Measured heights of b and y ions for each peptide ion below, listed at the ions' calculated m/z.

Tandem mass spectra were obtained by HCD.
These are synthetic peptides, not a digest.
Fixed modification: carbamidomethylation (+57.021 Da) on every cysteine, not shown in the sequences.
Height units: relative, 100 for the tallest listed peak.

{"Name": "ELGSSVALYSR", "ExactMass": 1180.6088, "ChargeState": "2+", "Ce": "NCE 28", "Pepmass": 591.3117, "mz_array": [609.336, 939.489, 795.436, 425.214, 708.404, 538.298, 882.468, 243.134, 262.151, 573.288, 175.119, 300.155, 526.790, 387.187, 1052.573, 644.325, 474.219, 398.222, 354.706, 470.248, 441.738, 757.409], "intensity_array": [100, 89, 40, 37, 36, 34, 16, 16, 16, 5, 4, 3, 2, 2, 1, 1, 1, 1, 1, 1, 1, 1], "annotation": ["y5", "y9", "y7", "y3", "y6", "y4", "y8", "b2", "y2", "b6", "y1", "b3", "y10++", "b4", "y10", "b7", "b5", "y7++", "y6++", "y9++", "y8++", "b8"]}

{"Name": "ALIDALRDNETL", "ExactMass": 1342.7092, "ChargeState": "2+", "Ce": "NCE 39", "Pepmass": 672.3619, "mz_array": [185.128, 1046.511, 931.484, 233.150, 1159.595, 132.102, 747.363, 860.447, 1111.574, 413.239, 982.532, 484.277, 868.489, 298.213, 753.462, 1212.622, 597.361, 1272.679, 362.192], "intensity_array": [100, 62, 42, 34, 31, 27, 16, 16, 12, 8, 7, 5, 5, 4, 4, 1, 1, 1, 1], "annotation": ["b2", "y9", "y8", "y2", "y10", "y1", "y6", "y7", "b10", "b4", "b9", "b5", "b8", "b3", "b7", "b11", "b6", "y11", "y3"]}

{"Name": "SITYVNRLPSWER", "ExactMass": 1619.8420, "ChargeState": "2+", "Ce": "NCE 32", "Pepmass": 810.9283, "mz_array": [175.119, 674.326, 201.123, 787.410, 302.171, 1446.738, 834.447, 947.531, 710.870, 490.241, 1317.695], "intensity_array": [100, 60, 44, 41, 38, 36, 26, 20, 18, 12, 11], "annotation": ["y1", "y5", "b2", "y6", "b3", "b12", "b7", "b8", "y11++", "y3", "b11"]}

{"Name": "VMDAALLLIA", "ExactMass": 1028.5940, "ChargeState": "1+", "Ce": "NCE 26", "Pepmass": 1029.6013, "mz_array": [714.385, 827.470, 601.301, 940.554, 488.217, 203.139, 417.180], "intensity_array": [100, 76, 66, 20, 17, 5, 4], "annotation": ["b7", "b8", "b6", "b9", "b5", "y2", "b4"]}

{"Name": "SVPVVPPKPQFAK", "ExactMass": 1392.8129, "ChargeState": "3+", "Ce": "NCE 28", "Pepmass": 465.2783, "mz_array": [456.769, 604.364, 912.530, 506.303, 187.108, 815.477, 590.330, 147.113, 183.113, 295.668, 1011.599, 718.425, 555.837, 408.242, 218.150, 365.218], "intensity_array": [100, 88, 53, 42, 23, 17, 17, 16, 13, 9, 8, 6, 5, 5, 2, 2], "annotation": ["y8++", "y11++", "y8", "y9++", "b2", "y7", "y5", "y1", "y3++", "y5++", "y9", "y6", "y10++", "y7++", "y2", "y3"]}